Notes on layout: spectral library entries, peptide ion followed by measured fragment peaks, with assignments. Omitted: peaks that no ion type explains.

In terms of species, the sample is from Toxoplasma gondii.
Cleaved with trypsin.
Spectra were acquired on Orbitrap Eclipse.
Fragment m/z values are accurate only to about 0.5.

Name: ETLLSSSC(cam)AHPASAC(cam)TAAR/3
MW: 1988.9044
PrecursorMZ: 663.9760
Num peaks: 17
110.05 83 immonium H
231.08 121 b2
326.21 187 b3-H2O
344.28 83 b3
521.39 108 y10++
680.46 105 y13++
724.13 244 y14++
736.46 54 y7
767.64 999 y15++
789.55 46 y8-H2O
824.14 460 y16++
880.63 219 y17++
904.57 642 y9
905.54 217 y9 isotope
1041.70 101 y10
1042.58 48 y10 isotope
1112.68 42 y11
Certainty: 99%

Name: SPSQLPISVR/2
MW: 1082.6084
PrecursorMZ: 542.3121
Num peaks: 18
86.06 188 immonium L/I
157.10 270 a2 or y1-H2O
175.23 119 y1
185.08 155 b2
361.32 80 y3
400.26 138 b4
474.32 72 y4
513.32 96 b5
533.35 125 prec-H2O++
571.42 999 y5
572.43 345 y5 isotope
684.52 254 y6
685.54 87 y6 isotope
812.56 140 y7
813.65 81 y7 isotope
899.64 293 y8
900.63 166 y8 isotope
909.63 100 b9
Certainty: 99%

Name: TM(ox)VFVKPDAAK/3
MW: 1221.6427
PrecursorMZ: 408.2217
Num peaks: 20
120.10 461 immonium F
129.05 999 y1-H2O
147.10 296 y1
218.12 64 y2
231.12 106 b2-H2O
249.13 233 b2
251.16 199 y5++
272.21 69 y3-NH3
289.16 126 y3
315.21 71 y6++
330.20 82 b3-H2O
348.23 201 b3
387.19 71 y4-NH3
404.26 132 y4
438.33 190 y8++
501.31 529 y5
502.28 123 y5 isotope
629.43 204 y6
630.50 98 y6 isotope
875.57 59 y8
Certainty: 99%